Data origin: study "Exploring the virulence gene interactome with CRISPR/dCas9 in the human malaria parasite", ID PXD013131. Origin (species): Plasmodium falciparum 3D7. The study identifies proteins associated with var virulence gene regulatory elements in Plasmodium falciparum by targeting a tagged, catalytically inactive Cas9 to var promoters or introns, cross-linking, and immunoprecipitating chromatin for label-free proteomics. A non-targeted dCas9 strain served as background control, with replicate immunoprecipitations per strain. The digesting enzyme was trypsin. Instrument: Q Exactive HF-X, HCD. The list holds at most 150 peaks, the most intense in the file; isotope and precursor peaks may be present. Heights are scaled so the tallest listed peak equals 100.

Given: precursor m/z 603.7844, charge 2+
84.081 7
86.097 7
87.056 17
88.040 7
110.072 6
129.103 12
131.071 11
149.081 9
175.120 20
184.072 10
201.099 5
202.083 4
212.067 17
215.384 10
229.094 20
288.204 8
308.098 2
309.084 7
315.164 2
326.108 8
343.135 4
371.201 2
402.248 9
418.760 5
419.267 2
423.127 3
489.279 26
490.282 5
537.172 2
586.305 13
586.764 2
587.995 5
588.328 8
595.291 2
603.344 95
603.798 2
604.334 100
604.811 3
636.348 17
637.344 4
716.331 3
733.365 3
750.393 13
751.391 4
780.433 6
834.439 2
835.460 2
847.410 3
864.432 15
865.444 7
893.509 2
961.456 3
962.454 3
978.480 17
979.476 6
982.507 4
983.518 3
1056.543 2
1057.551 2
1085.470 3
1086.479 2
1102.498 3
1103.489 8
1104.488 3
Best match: NNNNNFSNIR (prob. 0.99)
Monoisotopic mass: 1205.5537 Da
Mass error: +0.4 ppm
Backbone bonds with an ion: 8 of 9
Source protein: RNA-binding protein, putative (PF3D7_1110400, Q8IIQ7)
Observed mass: 1205.554 Da
Order taken from the database: none
Ion assignments: y1 at 175.120; y2 at 288.204; y3 at 402.248; y4 at 489.279; y5 at 636.348; y6 at 750.393; y7 at 864.432; y8 at 978.480; b2 at 229.094; b3 at 343.135; y6-NH3 at 733.365; y7-NH3 at 847.410; y8-NH3 at 961.456; b2-NH3 at 212.067; b3-NH3 at 326.108; a1 at 87.056; a2 at 201.099; int. SN-H2O at 184.072; int. SN at 202.083; immonium L/I at 86.097; y4 iso1 at 490.282; y6 iso1 at 751.391; y8-NH3 iso1 at 962.454; y8 iso1 at 979.476